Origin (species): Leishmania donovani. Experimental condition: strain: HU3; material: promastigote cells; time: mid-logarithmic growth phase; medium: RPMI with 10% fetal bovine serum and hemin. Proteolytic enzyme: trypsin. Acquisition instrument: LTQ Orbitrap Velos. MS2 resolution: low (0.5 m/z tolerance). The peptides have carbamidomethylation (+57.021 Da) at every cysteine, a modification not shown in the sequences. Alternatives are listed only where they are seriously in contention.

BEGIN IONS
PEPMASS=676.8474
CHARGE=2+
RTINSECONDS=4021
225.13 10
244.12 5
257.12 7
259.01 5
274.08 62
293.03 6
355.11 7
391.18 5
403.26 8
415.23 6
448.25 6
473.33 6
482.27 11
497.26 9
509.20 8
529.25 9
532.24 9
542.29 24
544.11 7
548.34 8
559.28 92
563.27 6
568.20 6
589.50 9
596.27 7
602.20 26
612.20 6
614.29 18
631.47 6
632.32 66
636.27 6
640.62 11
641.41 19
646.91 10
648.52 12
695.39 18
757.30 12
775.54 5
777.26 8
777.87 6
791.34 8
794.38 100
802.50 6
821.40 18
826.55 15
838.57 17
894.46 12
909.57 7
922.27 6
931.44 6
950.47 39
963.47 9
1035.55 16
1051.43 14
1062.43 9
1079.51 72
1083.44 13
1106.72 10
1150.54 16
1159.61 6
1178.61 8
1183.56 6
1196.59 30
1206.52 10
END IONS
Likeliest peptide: RISSDVYEEVR
Confidence in the match: near certain
Monoisotopic mass: 1351.6732 Da; Error: +5.2 ppm; Intensity explained: 53%; Bond coverage: 8 of 10; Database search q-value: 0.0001
Fragment matches:
257.12  y2-NH3
274.08  y2
403.26  y3
532.24  y4
542.29  b5-NH3 or y9++
559.28  b5
641.41  b6-NH3
695.39  y5
794.38  y6
821.40  b7
909.57  y7
950.47  b8
1062.43  b9-NH3
1079.51  b9
1083.44  y9
1150.54  a10
1196.59  y10